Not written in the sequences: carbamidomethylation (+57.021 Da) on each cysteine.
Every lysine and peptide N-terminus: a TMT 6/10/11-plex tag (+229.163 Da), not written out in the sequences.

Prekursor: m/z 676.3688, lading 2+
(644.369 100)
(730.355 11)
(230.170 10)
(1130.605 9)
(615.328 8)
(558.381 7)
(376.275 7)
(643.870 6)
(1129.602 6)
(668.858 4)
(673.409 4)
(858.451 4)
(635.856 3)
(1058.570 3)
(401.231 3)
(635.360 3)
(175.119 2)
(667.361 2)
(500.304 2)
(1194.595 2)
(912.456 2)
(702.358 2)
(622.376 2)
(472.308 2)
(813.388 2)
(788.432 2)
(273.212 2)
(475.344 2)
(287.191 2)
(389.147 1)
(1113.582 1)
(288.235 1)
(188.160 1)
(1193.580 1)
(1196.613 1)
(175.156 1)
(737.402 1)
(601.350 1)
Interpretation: GNVDDM[Oxidation]VK - confident, 99%
Calculated monoisotopic mass: 1350.7219 Da | Precursor error: +0.9 ppm | Intensity explained: 76% | Bonds covered: 7 of 7 | Measured neutral mass: 1350.723 Da | Order not fixed by the main ion series: none
Fragment matches: 376.275: y1 | 475.344: y2 | 622.376: y3 | 737.402: y4 | 287.191: b1 | 401.231: b2 | 500.304: b3 | 615.328: b4 | 730.355: b5 | 558.381: y3-CH4SO | 673.409: y4-CH4SO | 788.432: y5-CH4SO | 813.388: b6-CH4SO | 912.456: b7-CH4SO | 472.308: a3 | 702.358: a5 | 644.369: p-CH4SO^2+ | 667.361: p-H2O^2+ | 230.170: cleaved tag

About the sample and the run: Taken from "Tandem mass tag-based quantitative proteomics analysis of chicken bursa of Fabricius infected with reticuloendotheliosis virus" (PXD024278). Species sampled: Gallus gallus. Conditions of this sample: strain: specific-pathogen-free chicken; material: bursa of Fabricius; fraction: 5. Enzyme used for proteolysis: trypsin. Mass spectrometer Q Exactive Plus, fragmentation HCD.